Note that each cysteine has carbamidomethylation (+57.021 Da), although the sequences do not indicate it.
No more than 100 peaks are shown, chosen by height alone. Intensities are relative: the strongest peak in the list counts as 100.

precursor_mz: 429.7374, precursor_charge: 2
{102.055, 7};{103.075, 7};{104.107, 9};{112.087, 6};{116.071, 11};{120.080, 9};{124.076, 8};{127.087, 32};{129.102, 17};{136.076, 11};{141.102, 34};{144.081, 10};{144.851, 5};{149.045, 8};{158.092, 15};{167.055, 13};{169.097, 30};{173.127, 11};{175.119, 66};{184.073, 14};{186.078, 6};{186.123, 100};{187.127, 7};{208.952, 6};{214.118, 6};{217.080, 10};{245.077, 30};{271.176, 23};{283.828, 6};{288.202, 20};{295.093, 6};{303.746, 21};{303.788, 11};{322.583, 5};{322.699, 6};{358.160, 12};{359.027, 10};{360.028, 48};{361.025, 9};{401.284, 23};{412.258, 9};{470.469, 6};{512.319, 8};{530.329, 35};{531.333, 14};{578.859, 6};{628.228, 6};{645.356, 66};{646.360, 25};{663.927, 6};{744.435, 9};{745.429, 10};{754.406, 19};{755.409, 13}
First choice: NVDEILR
Reliability: 95%
Modifications: none
Formula: C36H63N11O13
Monoisotopic mass: 857.4607 Da
Precursor error: -0.5 ppm
Matched intensity: 51%
Cleavages seen: 5 of 6
Measured neutral mass: 857.460 Da
Residues whose order the peaks leave open: N1-V2
Ion assignments:
| m/z | ion |
|---|---|
| 102.055 | Imm-E |
| 112.087 | Imm-R-NH3 |
| 158.092 | y1-NH3 |
| 175.119 | y1 |
| 186.123 | a2 |
| 187.127 | a2 isotope |
| 214.118 | b2 |
| 217.080 | int(DE-CO) |
| 245.077 | int(DE) |
| 271.176 | y2-NH3 |
| 288.202 | y2 |
| 358.160 | int(DEI) |
| 401.284 | y3 |
| 512.319 | y4-H2O |
| 530.329 | y4 |
| 531.333 | y4 isotope |
| 645.356 | y5 |
| 646.360 | y5 isotope |

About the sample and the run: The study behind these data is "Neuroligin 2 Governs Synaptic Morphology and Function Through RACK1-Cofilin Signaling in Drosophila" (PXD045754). The sample was sourced from Drosophila melanogaster. Sample details: extract: affinity pull-down. The enzyme used for digestion was trypsin. The fragmentation method was HCD, and the measurements were made on Q Exactive.